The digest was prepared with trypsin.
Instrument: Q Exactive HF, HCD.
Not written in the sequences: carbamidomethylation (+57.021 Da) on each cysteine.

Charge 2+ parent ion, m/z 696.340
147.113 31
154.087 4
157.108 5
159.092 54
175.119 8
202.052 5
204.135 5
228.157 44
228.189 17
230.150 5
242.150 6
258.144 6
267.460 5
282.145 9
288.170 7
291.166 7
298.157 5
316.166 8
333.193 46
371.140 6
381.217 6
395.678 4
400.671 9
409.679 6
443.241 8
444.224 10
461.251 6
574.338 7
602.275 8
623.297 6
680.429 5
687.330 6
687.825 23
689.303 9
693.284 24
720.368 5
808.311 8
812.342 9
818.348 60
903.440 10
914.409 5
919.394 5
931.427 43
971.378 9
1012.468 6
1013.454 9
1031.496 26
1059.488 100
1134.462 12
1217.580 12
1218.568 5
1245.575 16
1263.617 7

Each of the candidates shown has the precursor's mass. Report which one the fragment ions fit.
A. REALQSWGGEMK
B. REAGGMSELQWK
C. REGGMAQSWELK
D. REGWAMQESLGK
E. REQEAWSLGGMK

The peptide is REAGGMSELQWK (B). For the b and y ions, the match counts are 3 for A, 12 for B, 4 for C, 4 for D and 3 for E.

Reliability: very high
Annotated peaks: 1059.488 (b10), 818.348 (b8), 159.092 (W immonium), 333.193 (y2), 931.427 (b9), 147.113 (y1), 1031.496 (a10), 687.825 (parent-NH3 2+), 1245.575 (b11), 1217.580 (y11-H2O), 903.440 (y7-H2O), 444.224 (y3-NH3), 400.671 (b8-H2O 2+), 689.303 (b7), 602.275 (b6), 316.166 (y2-NH3), 443.241 (y3-H2O), 574.338 (y4), 242.150 (LQ internal), 409.679 (b8 2+), 623.297 (b11 2+), 687.330 (parent-H2O 2+), 461.251 (y3), 1218.568 (y11-NH3), 914.409 (b9-NH3)